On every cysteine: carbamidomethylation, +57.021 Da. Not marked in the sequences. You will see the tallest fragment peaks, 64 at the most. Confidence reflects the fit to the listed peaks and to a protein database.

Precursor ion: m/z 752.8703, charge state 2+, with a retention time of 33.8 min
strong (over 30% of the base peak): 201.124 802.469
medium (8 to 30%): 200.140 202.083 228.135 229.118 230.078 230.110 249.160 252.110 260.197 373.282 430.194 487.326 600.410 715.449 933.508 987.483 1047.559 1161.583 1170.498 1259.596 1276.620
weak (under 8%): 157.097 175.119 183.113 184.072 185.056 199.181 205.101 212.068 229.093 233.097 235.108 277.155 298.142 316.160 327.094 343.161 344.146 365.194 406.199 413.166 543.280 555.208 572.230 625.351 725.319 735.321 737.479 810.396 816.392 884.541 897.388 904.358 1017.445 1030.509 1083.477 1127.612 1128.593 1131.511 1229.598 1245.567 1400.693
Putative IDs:
- DLDNNMSDLNILK [very strong]
Modifications: none; Formula: C62H105N17O24S; Mass error: +1.4 ppm; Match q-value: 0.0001; Observed mass: 1503.726 Da; Order not fixed by the main ion series: D1-L2, S7-D8, L12-K13
Fragment matches: 200.140 (int LN-CO), 201.124 (a2), 202.083 (int DN-CO), 228.135 (int LN), 229.093 (int NN), 229.118 (b2), 230.078 (int DN), 260.197 (y2), 343.161 (int LDN), 344.146 (b3), 373.282 (y3), 430.194 (int SDLN), 487.326 (y4), 555.208 (b5-NH3), 572.230 (b5), 600.410 (y5), 802.469 (y7), 933.508 (y8), 1047.559 (y9), 1161.583 (y10), 1259.596 (y11-NH3), 1276.620 (y11)

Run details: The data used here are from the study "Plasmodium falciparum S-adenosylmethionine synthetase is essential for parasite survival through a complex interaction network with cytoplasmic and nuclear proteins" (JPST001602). Experimental condition: organism: Plasmodium falciparum; strain: NF54; extract: streptavidin pull-down of biotinylated proteins; method: nanoLC-MS/MS Orbitrap Exploris 480 DDA positive mode. Digest: trypsin. Frag. method: HCD.